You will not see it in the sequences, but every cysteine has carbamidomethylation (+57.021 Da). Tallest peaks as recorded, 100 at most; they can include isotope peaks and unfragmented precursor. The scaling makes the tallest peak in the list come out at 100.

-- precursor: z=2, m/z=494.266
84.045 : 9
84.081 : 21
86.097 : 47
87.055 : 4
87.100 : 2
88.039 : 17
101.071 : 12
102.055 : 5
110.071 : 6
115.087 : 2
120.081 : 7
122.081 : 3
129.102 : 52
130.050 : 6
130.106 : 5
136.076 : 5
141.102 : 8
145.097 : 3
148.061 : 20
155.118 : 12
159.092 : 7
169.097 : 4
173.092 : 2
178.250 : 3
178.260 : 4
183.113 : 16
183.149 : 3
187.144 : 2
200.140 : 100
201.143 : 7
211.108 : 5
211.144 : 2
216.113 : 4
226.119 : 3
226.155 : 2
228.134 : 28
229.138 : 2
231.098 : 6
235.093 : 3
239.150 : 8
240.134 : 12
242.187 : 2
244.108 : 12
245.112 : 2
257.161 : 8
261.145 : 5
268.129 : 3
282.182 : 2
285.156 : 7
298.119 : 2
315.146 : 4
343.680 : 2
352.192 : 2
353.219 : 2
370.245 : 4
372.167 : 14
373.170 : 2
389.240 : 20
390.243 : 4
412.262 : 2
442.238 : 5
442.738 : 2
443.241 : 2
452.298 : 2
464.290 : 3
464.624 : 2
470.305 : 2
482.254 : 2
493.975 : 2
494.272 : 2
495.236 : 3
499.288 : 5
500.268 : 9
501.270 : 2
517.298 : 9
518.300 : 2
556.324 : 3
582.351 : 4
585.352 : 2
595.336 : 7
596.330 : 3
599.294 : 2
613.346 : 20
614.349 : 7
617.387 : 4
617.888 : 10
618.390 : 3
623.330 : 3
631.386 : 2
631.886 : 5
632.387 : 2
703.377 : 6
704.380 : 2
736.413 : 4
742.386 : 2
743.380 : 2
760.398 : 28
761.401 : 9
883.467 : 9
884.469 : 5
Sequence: NLGWQKLE
Match confidence: 0.99
Formula: C45H70N12O13; Theoretical neutral mass: 986.5185 Da; Explained intensity: 59%; Bond coverage: 6 of 7; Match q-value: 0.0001; From protein: Desmoplakin (DSP, P15924); Protein's organism: Homo sapiens
Assigned peaks: 148.06 y1, 261.15 y2, 389.24 y3, 517.30 y4, 703.38 y5, 352.19 y5^2+, 760.40 y6, 228.13 b2, 285.16 b3, 599.29 b5, 130.05 y1-H2O, 499.29 y4-H2O, 500.27 y4-NH3, 343.68 y5-NH3^2+, 742.39 y6-H2O, 743.38 y6-NH3, 211.11 b2-NH3, 268.13 b3-NH3, 87.06 a1, 200.14 a2, 257.16 a3, 216.11 internal GW-CO, 242.19 internal KL, 244.11 internal GW, 315.15 internal WQ, 370.25 internal QKL, 372.17 internal GWQ, 443.24 internal WQK, 556.32 internal WQKL, 84.05 Imm-E-H2O, 84.08 Imm-K-NH3, 86.10 Imm-L/I, 101.07 Imm-Q, 102.06 Imm-E, 159.09 Imm-W, 87.10 Imm-L/I isotope, 201.14 a2 isotope, 229.14 b2 isotope, 245.11 internal GW isotope, 373.17 internal GWQ isotope, 390.24 y3 isotope, 501.27 y4-NH3 isotope, 518.30 y4 isotope, 704.38 y5 isotope, 761.40 y6 isotope

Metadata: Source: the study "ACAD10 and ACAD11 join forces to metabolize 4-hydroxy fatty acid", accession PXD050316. Source organism: Homo sapiens. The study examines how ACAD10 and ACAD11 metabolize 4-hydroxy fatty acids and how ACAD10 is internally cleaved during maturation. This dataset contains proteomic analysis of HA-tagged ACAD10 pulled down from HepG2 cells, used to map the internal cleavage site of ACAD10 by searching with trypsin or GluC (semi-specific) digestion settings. Recorded for this sample: material: cell lysate affinity pull-down; extract: anti-HA pull-down. The sample was digested using Glu-C. Spectra were acquired by HCD fragmentation; the instrument was Orbitrap Fusion Lumos.